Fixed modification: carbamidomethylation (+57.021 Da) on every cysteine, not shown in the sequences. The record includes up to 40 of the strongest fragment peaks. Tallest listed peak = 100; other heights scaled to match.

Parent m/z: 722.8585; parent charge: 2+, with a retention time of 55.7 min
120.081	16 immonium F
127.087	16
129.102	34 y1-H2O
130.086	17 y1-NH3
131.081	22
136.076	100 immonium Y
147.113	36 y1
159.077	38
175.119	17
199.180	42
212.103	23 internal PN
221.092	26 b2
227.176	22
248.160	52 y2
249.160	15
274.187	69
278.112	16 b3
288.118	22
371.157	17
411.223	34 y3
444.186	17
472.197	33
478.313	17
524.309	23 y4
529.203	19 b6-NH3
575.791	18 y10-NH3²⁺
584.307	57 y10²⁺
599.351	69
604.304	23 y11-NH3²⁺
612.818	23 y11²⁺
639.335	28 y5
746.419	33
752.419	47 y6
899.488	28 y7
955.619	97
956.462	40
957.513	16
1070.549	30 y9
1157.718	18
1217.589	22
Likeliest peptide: YGGPNGFLDLYTK, 99%
PTMs: none
Calculated mass: 1443.7034 Da
Precursor error: -0.7 ppm
Cleavages seen: 10 of 12
Neutral mass: 1443.702 Da

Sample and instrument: Organism: Psylliodes chrysocephalus. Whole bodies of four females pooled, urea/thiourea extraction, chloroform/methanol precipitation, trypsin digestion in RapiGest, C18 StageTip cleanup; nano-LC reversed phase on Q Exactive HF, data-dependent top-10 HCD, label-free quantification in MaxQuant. Digestion enzyme: trypsin. Ions fragmented via HCD.